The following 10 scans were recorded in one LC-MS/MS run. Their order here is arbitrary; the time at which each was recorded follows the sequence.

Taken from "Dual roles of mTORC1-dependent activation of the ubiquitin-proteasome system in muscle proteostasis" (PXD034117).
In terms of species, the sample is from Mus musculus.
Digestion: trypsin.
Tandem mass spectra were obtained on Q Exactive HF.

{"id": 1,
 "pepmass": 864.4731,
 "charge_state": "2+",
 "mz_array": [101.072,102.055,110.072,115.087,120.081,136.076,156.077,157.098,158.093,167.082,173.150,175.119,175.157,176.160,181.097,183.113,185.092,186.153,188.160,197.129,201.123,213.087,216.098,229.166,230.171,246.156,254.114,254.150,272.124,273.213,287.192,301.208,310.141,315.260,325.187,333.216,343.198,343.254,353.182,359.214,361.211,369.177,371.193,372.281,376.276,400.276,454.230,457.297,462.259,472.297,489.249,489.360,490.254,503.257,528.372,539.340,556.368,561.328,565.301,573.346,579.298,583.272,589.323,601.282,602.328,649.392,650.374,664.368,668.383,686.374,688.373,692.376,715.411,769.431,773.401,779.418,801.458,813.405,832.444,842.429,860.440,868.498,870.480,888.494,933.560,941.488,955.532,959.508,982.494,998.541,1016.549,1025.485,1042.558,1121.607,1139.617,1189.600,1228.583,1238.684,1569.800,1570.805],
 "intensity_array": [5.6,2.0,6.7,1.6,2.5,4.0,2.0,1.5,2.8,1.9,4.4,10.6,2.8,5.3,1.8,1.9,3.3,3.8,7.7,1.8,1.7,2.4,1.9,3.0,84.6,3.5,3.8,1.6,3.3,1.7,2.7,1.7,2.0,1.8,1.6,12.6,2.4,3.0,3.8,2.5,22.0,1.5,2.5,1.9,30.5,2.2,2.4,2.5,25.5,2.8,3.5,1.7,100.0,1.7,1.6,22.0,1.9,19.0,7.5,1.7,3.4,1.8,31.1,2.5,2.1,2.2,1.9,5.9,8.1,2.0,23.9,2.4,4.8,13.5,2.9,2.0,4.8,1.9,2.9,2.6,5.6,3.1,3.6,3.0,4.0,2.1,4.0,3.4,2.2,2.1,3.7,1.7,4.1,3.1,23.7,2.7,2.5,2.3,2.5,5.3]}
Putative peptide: [TMT6plex]-MEVPSSVTEYK[TMT6plex]
Confidence in the match: near certain
Assignments:
mz,ion
102.055,Imm-E
136.076,Imm-Y
157.098,int PS-CO
167.082,int PS-H2O
183.113,int VT-H2O
185.092,int PS
197.129,int VP
201.123,int VT
230.171,whole tag
254.114,int PSS-H2O
272.124,int PSS
333.216,a1
361.211,b1
371.193,int VPSS
376.276,y1
462.259,a2
490.254,b2
539.340,y2
561.328,a3
589.323,b3
601.282,int PSSVTE
650.374,y3-H2O
668.383,y3
686.374,b4
769.431,y4
773.401,b5
832.444,a6
842.429,b6-H2O
860.440,b6
868.498,y5
955.532,y6
959.508,b7
1042.558,y7
1121.607,y8-H2O
1139.617,y8
1189.600,b9
1238.684,y9
tR = 56.0 min

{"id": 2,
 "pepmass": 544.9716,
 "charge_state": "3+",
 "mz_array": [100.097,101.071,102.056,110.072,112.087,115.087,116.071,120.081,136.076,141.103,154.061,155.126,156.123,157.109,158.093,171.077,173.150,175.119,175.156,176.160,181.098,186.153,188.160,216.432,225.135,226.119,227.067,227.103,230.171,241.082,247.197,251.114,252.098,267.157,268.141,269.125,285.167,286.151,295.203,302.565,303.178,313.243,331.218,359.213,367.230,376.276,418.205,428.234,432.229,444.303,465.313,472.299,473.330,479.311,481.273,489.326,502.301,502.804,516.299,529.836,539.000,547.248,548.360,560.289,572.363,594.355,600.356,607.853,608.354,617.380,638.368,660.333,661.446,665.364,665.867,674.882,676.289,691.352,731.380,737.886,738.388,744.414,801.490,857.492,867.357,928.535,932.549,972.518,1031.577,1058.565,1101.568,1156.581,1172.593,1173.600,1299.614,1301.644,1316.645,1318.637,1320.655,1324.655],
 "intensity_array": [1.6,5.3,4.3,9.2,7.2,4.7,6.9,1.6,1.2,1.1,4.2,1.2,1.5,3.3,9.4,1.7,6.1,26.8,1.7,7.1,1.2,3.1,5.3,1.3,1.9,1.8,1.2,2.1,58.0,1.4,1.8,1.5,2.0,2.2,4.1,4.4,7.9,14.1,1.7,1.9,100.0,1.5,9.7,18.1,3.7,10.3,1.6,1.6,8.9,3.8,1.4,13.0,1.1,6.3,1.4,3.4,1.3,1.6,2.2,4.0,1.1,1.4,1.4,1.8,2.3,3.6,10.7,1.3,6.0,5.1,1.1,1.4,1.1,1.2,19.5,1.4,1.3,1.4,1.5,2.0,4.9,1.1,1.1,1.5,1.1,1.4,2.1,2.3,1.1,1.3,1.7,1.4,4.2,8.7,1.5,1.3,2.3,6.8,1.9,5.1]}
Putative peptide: [TMT6plex]-ELQK[TMT6plex]EEDQR
Confidence in the match: near certain
Assignments:
mz,ion
101.071,Imm-Q
102.056,Imm-E
112.087,Imm-R-NH3
157.109,y1-H2O
158.093,y1-NH3
175.119,y1
230.171,whole tag
285.167,y2-H2O
286.151,y2-NH3
303.178,y2
331.218,a1
359.213,b1
418.205,y3
444.303,a2
472.299,b2
479.311,b4²⁺
547.248,y4
572.363,a3
600.356,b3
608.354,b6²⁺
665.867,b7²⁺
676.289,y5
731.380,int K[TMT6plex]EED
744.414,int QK[TMT6plex]EE
tR = 21.9 min

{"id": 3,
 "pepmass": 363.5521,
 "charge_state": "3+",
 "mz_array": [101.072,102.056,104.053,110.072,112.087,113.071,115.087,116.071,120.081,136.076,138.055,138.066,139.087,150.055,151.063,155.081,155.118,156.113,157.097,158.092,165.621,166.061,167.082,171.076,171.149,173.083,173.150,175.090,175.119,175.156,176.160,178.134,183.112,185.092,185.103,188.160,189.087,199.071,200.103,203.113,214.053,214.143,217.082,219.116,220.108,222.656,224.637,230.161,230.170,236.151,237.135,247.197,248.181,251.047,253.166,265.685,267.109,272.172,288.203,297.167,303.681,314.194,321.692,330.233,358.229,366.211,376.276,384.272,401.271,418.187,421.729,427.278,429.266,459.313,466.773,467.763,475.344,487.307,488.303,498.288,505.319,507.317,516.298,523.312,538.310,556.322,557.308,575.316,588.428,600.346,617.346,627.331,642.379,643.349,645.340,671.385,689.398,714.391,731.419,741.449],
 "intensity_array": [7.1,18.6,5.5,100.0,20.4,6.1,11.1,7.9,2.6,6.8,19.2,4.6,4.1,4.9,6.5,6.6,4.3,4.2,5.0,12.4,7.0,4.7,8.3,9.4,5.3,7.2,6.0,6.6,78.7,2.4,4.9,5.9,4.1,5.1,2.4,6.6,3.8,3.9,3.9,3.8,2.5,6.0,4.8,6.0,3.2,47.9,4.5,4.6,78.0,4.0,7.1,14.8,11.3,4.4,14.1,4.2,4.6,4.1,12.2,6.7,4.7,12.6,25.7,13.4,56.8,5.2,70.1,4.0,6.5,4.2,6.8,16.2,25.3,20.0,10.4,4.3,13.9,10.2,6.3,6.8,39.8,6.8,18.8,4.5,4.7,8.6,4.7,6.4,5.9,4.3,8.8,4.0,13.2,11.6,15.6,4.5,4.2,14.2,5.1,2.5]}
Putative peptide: [TMT6plex]-QASELRR
Confidence in the match: very likely
Assignments:
mz,ion
101.072,Imm-Q
102.056,Imm-E
112.087,Imm-R-NH3
158.092,y1-NH3
175.119,y1
214.143,y3-NH3²⁺
222.656,y3²⁺
230.170,whole tag
314.194,y2-NH3
321.692,y5-H2O²⁺
330.233,a1
358.229,b1
366.211,y6²⁺
401.271,a2
427.278,y3-NH3
429.266,b2
488.303,a3
498.288,b3-H2O
516.298,b3
556.322,y4-NH3
617.346,a4
627.331,b4-H2O
643.349,y5-NH3
645.340,b4
714.391,y6-NH3
731.419,y6
tR = 19.4 min

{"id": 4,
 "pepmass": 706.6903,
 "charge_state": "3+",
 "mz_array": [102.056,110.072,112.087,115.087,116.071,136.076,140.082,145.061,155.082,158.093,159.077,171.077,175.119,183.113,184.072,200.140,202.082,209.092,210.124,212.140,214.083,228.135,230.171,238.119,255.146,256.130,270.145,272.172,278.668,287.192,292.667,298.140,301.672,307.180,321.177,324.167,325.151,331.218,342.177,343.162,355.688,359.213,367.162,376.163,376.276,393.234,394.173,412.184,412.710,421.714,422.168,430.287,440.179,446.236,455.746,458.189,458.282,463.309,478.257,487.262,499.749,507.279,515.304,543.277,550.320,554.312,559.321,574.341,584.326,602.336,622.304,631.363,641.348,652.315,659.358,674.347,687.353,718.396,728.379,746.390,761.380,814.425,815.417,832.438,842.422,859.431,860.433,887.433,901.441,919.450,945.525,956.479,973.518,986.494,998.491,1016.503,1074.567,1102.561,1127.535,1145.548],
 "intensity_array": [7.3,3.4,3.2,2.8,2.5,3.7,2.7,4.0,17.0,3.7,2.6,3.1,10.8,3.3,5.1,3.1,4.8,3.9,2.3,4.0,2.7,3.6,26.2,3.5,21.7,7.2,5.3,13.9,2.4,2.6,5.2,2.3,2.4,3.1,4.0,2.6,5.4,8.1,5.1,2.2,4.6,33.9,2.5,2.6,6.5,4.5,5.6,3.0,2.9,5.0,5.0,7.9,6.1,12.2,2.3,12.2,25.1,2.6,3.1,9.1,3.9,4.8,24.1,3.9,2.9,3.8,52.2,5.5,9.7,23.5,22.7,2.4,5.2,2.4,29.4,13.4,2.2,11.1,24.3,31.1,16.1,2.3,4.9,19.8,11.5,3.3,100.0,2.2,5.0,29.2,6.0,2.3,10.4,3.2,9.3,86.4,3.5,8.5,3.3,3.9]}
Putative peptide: [TMT6plex]-EVGSGSNLEPGTSDLSSPR
Confidence in the match: near certain
Assignments:
mz,ion
102.056,Imm-E
112.087,Imm-R-NH3
145.061,int GS
155.082,int PG
158.093,y1-NH3
159.077,int GT
175.119,y1
184.072,int SN-H2O
200.140,int NL-CO
202.082,int SN
228.135,int NL
230.171,whole tag
238.119,int PGT-H2O
255.146,y2-NH3
256.130,int PGT
272.172,y2
331.218,a1
342.177,y3-NH3
343.162,int PGTS
359.213,b1
430.287,a2
446.236,y4
458.189,int PGTSD
458.282,b2
499.749,y10-H2O²⁺
515.304,b3
559.321,y5
574.341,a4
584.326,b4-H2O
602.336,b4
631.363,a5
641.348,b5-H2O
659.358,b5
674.347,y6
718.396,a6
728.379,b6-H2O
746.390,b6
761.380,y7
832.438,a7
842.422,b7-H2O
860.433,b7
901.441,y9-H2O
919.450,y9
945.525,a8
973.518,b8
998.491,y10-H2O
1016.503,y10
1074.567,a9
1102.561,b9
1127.535,y11-H2O
1145.548,y11
tR = 41.0 min

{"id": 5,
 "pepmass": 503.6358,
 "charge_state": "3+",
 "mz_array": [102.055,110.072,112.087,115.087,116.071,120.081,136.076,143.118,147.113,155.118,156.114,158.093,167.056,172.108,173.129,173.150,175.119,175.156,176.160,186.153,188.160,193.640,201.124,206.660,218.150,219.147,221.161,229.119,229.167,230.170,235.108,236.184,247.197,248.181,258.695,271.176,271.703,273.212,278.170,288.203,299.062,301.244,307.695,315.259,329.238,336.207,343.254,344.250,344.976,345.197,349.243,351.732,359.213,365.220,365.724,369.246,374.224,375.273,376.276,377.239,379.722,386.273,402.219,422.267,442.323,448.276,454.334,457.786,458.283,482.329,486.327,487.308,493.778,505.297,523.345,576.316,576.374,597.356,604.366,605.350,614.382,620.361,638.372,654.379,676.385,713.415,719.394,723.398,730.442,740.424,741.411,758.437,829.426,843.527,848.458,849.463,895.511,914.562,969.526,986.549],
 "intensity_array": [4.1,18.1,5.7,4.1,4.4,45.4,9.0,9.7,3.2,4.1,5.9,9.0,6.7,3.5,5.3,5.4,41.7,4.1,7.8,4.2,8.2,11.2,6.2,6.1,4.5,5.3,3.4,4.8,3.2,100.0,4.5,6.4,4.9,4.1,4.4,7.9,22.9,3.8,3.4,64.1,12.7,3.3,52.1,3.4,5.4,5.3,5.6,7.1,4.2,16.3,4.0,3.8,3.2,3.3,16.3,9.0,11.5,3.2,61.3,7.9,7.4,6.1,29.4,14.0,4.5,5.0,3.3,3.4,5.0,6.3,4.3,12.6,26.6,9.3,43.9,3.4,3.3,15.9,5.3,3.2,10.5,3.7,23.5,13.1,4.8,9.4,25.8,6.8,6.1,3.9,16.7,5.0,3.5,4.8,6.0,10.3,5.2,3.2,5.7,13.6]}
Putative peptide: [TMT6plex]-RIDGSLDFK[TMT6plex]
Confidence in the match: near certain
Assignments:
mz,ion
112.087,Imm-R-NH3
120.081,Imm-F
193.640,b1²⁺
230.170,whole tag
307.695,b3²⁺
336.207,b4²⁺
376.276,y1
379.722,b5²⁺
386.273,b1
482.329,b2-NH3
493.778,b7²⁺
523.345,y2
597.356,b3-NH3
614.382,b3
620.361,y3-H2O
638.372,y3
654.379,b4-NH3
730.442,a5
740.424,b5-H2O
741.411,b5-NH3
758.437,b5
895.511,y6
969.526,b7-NH3
986.549,b7
tR = 49.4 min

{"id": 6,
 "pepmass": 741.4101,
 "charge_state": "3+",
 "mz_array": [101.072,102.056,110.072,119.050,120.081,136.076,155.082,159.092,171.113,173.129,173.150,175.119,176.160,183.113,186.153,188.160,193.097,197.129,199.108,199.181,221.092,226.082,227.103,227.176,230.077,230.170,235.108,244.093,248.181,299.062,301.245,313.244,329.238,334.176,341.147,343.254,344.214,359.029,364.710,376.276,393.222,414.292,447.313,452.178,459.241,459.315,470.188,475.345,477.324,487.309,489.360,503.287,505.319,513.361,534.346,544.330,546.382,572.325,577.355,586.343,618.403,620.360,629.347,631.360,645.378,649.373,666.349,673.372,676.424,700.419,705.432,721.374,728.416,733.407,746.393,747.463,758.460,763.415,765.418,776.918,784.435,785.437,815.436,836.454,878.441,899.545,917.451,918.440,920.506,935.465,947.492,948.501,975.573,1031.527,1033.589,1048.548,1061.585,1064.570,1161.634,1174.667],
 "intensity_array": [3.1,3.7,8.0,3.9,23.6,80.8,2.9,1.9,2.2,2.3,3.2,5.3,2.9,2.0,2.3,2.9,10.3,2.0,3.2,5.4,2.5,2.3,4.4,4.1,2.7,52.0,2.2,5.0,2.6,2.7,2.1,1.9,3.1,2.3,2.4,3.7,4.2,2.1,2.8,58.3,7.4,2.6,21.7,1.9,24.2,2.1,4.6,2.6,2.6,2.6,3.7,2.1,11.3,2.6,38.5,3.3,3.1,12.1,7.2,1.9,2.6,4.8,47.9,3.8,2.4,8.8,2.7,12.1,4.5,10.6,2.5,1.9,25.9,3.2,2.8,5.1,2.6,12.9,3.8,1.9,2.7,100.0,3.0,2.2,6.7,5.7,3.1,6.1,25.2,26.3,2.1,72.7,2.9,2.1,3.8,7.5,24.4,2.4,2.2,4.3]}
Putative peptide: [TMT6plex]-NDLGVGYLLLGDNDSAK[TMT6plex]
Confidence in the match: near certain
Assignments:
mz,ion
136.076,Imm-Y
171.113,int LG
193.097,int GY-CO
199.181,int LL-CO
221.092,int GY
227.176,int LL
230.077,int DN
230.170,whole tag
334.176,int GYL
344.214,b1
376.276,y1
447.313,y2
459.241,b2
534.346,y3
544.330,a3
572.325,b3
629.347,b4
631.360,y4-H2O
649.373,y4
700.419,a5
728.416,b5
746.393,y5-NH3
763.415,y5
785.437,b6
878.441,y6
917.451,y7-H2O
918.440,y7-NH3
920.506,a7
935.465,y7
948.501,b7
1031.527,y8-NH3
1033.589,a8
1048.548,y8
1061.585,b8
1161.634,y9
1174.667,b9
tR = 81.7 min

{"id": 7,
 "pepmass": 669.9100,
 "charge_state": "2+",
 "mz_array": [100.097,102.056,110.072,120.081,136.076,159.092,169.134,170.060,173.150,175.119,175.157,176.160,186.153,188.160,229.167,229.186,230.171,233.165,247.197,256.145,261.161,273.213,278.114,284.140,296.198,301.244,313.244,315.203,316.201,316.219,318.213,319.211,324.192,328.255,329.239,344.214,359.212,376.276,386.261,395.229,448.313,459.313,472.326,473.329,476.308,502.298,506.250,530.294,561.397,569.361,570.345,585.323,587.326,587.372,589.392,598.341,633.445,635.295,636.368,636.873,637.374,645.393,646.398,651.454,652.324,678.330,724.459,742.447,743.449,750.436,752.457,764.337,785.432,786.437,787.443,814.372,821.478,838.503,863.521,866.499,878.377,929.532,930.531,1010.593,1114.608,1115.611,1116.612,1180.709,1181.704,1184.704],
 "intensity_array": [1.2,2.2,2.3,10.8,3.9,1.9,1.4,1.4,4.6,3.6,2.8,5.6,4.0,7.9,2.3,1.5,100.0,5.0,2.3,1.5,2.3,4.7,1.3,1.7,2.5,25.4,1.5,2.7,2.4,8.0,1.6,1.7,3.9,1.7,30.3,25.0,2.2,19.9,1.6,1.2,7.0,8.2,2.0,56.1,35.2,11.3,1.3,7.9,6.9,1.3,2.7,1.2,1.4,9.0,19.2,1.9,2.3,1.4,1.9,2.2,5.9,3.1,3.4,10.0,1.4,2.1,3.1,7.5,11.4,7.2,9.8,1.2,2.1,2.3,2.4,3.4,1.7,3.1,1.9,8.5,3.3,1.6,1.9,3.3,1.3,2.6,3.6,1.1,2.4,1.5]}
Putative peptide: [TMT6plex]-VFIYNPK[TMT6plex]
Confidence in the match: very likely
Assignments:
mz,ion
120.081,Imm-F
136.076,Imm-Y
230.171,whole tag
233.165,int FI-CO
261.161,int FI
278.114,int YN
301.244,a1
329.239,b1
376.276,y1
448.313,a2
473.329,y2
476.308,b2
561.397,a3
569.361,y3-H2O
570.345,y3-NH3
587.372,y3
589.392,b3
724.459,a4
750.436,y4
752.457,b4
838.503,a5
863.521,y5
866.499,b5
1010.593,y6
tR = 60.5 min

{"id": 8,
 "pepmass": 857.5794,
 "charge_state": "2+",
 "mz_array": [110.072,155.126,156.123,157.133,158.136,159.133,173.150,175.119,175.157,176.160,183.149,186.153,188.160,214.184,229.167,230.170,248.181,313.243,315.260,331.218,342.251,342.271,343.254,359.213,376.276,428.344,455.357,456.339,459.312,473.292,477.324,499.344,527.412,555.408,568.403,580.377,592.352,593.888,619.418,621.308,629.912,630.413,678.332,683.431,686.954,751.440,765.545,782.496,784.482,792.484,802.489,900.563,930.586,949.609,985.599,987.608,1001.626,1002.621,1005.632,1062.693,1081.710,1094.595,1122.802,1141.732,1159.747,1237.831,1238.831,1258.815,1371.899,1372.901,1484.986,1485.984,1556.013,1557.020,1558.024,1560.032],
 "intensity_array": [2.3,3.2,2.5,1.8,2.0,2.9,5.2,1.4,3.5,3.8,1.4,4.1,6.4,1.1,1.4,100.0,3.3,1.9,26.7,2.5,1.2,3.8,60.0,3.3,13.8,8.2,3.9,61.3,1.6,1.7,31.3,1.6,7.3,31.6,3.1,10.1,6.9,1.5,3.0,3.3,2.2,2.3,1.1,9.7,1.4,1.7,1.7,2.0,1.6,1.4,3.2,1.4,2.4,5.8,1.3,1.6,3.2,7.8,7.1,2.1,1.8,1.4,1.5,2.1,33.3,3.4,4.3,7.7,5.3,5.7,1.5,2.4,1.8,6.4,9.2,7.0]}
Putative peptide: [TMT6plex]-IIVPLK[TMT6plex]DTK[TMT6plex]
Confidence in the match: near certain
Assignments:
mz,ion
230.170,whole tag
315.260,a1
343.254,b1
376.276,y1
428.344,a2
456.339,b2
459.312,y2-H2O
473.292,int K[TMT6plex]D
477.324,y2
527.412,a3
555.408,b3
568.403,int PLK[TMT6plex]
580.377,y6²⁺
592.352,y3
619.418,b7²⁺
629.912,y7²⁺
630.413,y7²⁺ iso1
683.431,int PLK[TMT6plex]D
765.545,b5
784.482,int PLK[TMT6plex]DT
949.609,y4
1062.693,y5
1122.802,b6
1141.732,y6-H2O
1159.747,y6
1237.831,b7
1238.831,b7 iso1
1258.815,y7
1371.899,y8
1372.901,y8 iso1
tR = 60.1 min

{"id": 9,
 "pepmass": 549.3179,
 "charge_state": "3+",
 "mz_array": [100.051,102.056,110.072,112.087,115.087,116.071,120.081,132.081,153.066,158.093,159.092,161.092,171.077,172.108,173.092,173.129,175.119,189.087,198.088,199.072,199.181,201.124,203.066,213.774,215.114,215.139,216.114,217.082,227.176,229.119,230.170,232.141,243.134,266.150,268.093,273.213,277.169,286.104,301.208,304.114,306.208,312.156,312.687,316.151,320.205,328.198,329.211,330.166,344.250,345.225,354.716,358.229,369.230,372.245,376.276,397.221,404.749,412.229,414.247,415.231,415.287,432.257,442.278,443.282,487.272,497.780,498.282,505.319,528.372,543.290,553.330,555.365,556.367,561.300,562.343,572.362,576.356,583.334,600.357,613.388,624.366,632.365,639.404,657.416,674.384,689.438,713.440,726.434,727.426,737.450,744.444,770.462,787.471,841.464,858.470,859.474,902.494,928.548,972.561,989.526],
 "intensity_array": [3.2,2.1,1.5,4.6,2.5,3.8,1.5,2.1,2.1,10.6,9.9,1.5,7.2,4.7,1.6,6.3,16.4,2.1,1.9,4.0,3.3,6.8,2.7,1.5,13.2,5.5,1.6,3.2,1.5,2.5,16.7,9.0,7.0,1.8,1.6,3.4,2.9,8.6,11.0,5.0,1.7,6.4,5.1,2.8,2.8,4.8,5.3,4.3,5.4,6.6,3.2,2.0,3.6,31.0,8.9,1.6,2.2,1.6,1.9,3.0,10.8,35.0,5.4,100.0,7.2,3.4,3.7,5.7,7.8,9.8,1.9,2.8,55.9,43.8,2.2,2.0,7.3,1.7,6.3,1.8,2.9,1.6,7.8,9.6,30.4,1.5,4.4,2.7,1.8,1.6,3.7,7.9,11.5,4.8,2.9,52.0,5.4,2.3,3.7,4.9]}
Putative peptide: [TMT6plex]-AAAITSDLLESLGR
Confidence in the match: near certain
Assignments:
mz,ion
102.056,Imm-E
112.087,Imm-R-NH3
158.093,y1-NH3
161.092,int TS-CO
171.077,int TS-H2O
173.129,int SL-CO
175.119,y1
189.087,int TS
199.072,int ES-H2O
199.181,int LL-CO
201.124,int SL
203.066,int SD
215.114,y2-NH3
215.139,int IT
217.082,int ES
227.176,int LL
229.119,int DL
230.170,whole tag
232.141,y2
243.134,int LE
273.213,a1
286.104,int TSD-H2O
301.208,b1
304.114,int TSD
312.156,int LES-H2O
316.151,int SDL
328.198,y3-NH3
330.166,int LES
344.250,a2
345.225,y3
372.245,b2
414.247,y4-H2O
415.231,y4-NH3
415.287,a3
432.257,y4
443.282,b3
528.372,a4
543.290,y5-H2O
556.367,b4
561.300,y5
639.404,b5-H2O
657.416,b5
674.384,y6
726.434,b6-H2O
744.444,b6
787.471,y7
841.464,b7-H2O
859.474,b7
902.494,y8
972.561,b8
989.526,y9
tR = 82.7 min

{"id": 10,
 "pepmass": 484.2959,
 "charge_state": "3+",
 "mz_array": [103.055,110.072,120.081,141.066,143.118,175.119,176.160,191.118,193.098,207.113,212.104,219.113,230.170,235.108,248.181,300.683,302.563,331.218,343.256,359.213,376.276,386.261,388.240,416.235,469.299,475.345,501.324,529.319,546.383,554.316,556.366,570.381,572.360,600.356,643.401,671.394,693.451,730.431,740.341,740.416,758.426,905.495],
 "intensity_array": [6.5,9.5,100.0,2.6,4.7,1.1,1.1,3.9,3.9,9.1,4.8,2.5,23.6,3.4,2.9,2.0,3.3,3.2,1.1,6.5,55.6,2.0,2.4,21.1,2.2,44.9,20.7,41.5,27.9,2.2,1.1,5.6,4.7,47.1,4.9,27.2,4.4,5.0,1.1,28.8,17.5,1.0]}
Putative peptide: [TMT6plex]-EGIAASFAVK[TMT6plex]
Confidence in the match: near certain
Assignments:
mz,ion
120.081,Imm-F
191.118,int FA-CO
207.113,int SF-CO
219.113,int FA
230.170,whole tag
235.108,int SF
331.218,a1
359.213,b1
376.276,y1
388.240,a2
416.235,b2
475.345,y2
501.324,a3
529.319,b3
546.383,y3
572.360,a4
600.356,b4
643.401,a5
671.394,b5
693.451,y4
730.431,a6
740.416,b6-H2O
758.426,b6
905.495,b7
tR = 54.6 min